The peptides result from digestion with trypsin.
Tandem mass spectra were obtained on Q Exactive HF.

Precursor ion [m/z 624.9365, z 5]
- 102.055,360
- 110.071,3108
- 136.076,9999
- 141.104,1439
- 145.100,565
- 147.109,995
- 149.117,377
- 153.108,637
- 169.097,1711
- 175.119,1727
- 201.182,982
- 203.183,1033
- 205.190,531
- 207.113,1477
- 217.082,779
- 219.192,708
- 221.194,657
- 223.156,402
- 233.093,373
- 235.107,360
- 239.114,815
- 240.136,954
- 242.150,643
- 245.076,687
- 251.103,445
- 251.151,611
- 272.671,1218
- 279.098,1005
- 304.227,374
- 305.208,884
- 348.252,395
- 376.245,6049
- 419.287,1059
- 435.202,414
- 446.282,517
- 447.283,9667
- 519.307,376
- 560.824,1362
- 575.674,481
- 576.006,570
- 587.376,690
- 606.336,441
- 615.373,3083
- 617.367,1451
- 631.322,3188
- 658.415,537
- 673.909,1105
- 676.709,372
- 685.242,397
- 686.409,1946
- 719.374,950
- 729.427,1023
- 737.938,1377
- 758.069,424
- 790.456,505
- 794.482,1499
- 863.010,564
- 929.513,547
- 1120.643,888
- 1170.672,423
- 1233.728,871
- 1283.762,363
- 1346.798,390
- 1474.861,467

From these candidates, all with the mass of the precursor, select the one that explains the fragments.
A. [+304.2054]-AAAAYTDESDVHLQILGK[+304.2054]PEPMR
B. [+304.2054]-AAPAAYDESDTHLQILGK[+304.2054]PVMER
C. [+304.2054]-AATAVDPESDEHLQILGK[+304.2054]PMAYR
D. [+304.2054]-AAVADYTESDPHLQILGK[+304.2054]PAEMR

Candidate B. b and y ions that find a matching peak: 3 for A, 20 for B, 3 for C and 4 for D.

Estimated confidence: secure
Annotated peaks: 175.119 = y1, 435.202 = y3, 631.322 = y5, 1120.643 = y7, 560.824 = y7(2+), 1233.728 = y8, 617.367 = y8(2+), 1346.798 = y9, 673.909 = y9(2+), 1474.861 = y10, 737.938 = y10(2+), 794.482 = y11(2+), 863.010 = y12(2+), 575.674 = y12(3+), 676.709 = y15(3+), 758.069 = y17(3+), 376.245 = b1, 447.283 = b2, 615.373 = b4, 686.409 = b5, 729.427 = y10-17(2+), 348.252 = a1, 419.287 = a2, 587.376 = a4, 658.415 = a5, 169.097 = internal AP, 207.113 = internal AY-28, 217.082 = internal ES, 223.156 = internal HL-28, 235.107 = internal AY, 239.114 = internal TH, 240.136 = internal APA, 242.150 = internal LQ, 245.076 = internal DE, 251.103 = internal YD-28, 251.151 = internal HL, 279.098 = internal YD, 102.055 = imm(E), 110.071 = imm(H), 136.076 = imm(Y), 576.006 = y12(3+) isotope